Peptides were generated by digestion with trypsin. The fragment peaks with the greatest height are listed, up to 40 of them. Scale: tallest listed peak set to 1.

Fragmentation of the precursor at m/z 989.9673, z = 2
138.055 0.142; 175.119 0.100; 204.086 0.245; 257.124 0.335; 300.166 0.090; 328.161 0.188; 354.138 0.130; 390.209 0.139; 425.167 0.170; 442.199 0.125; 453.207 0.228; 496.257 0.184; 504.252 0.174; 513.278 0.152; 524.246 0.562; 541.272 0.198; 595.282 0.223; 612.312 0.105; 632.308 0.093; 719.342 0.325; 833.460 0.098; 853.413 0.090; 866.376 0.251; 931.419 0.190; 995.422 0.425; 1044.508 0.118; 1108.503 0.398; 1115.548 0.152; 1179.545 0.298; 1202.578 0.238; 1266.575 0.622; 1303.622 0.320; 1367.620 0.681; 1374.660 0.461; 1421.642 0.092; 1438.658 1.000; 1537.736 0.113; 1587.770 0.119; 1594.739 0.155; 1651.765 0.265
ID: AANAGGVATSALEM[+15.9949]SQNSQR (very strong)
Molecular formula: C77H131N27O32S
Precursor error: +1.3 ppm
Bond coverage: 16 of 19
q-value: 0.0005
Stretches of unproven order: A1-N3, S18-Q19
Assignments:
y1+ 175.119
b3+ 257.124
a4+ 300.166
b4+ 328.161
y3+ 390.209
b6+ 442.199
y4+ 504.252
a7+ 513.278
b7-NH3+ 524.246
b7+ 541.272
b8-NH3+ 595.282
b8+ 612.312
y5+ 632.308
y6+ 719.342
b11-H2O+ 853.413
y7+ 866.376
y8-CH4SO+ 931.419
y8+ 995.422
y9-CH4SO+ 1044.508
y9+ 1108.503
y10-CH4SO+ 1115.548
y10+ 1179.545
y11-CH4SO+ 1202.578
y11+ 1266.575
y12-CH4SO+ 1303.622
y12+ 1367.620
y13-CH4SO+ 1374.660
y13-NH3+ 1421.642
y13+ 1438.658
y14+ 1537.736
y16-CH4SO+ 1587.770
y15+ 1594.739
y16+ 1651.765